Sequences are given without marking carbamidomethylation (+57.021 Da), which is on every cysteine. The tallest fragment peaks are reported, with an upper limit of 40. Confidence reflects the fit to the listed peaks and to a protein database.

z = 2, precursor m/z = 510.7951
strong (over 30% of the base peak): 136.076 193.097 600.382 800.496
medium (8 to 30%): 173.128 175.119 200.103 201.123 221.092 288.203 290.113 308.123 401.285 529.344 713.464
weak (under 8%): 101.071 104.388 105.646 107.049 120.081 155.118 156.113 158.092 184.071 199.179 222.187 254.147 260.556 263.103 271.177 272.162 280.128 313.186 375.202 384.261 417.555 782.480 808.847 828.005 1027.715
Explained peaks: 101.071 [immonium Q], 136.076 [immonium Y], 158.092 [y(1)-NH3], 173.128 [int. SL-CO], 175.119 [y(1)], 193.097 [a(2)], 200.103 [int. AQ], 201.123 [int. SL], 221.092 [b(2)], 254.147 [int. SLA-H2O], 271.177 [y(2)-NH3], 272.162 [int. SLA], 280.128 [a(3)], 288.203 [y(2)], 290.113 [b(3)-H2O], 308.123 [b(3)], 313.186 [int. LAQ], 384.261 [y(3)-NH3], 401.285 [y(3)], 529.344 [y(4)], 600.382 [y(5)], 713.464 [y(6)], 782.480 [y(7)-H2O], 800.496 [y(7)]
Proposed peptide: GYSLAQLLR
Confidence: secure
Molecular formula: C46H77N13O13; Calculated monoisotopic mass: 1019.5764 Da; Precursor error: -0.7 ppm; Intensity explained: 91%; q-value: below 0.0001; Protein match: PF06073 family protein (L490_0143, A0ABR4RJI6); Protein positions: 103-111; Measured neutral mass: 1019.576 Da

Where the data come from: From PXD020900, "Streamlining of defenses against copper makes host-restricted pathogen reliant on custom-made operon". Material from Bordetella bronchiseptica was analysed. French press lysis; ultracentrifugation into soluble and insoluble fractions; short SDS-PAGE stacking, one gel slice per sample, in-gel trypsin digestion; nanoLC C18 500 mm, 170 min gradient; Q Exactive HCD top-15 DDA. Conditions of this sample: material: cells; medium: Stainer-Scholte medium. Proteolysis: trypsin. The instrument in this experiment was Q Exactive.